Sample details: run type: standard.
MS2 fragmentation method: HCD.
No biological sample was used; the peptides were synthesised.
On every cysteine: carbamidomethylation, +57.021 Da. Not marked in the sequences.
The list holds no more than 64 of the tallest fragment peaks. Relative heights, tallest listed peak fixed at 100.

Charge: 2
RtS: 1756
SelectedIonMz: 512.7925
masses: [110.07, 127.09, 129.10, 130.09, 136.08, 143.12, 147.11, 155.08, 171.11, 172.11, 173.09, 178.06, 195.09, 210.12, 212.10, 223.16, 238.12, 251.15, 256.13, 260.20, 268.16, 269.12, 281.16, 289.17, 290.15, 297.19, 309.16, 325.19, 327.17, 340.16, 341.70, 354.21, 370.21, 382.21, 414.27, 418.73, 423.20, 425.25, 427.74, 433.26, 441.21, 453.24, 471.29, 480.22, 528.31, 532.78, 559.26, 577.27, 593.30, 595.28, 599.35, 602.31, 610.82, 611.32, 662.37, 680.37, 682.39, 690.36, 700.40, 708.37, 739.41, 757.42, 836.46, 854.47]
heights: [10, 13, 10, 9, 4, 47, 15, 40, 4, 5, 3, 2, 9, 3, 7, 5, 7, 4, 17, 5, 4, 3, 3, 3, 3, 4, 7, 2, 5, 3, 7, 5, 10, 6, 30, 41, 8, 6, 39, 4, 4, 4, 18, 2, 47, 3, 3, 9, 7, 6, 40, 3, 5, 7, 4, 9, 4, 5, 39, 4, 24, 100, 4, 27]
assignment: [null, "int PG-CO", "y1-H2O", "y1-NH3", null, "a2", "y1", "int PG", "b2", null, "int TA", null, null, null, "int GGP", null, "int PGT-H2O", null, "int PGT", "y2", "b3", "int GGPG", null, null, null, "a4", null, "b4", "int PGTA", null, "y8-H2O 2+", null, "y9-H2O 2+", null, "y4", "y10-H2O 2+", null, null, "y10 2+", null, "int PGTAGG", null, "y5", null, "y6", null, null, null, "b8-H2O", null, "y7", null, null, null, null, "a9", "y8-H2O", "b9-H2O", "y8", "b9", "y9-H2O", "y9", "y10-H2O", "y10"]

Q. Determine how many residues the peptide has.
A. 12 residues in total.

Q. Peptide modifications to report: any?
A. Nope.

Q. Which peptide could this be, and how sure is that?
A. GLPGTAGGPGLK
Posterior probability: 0.99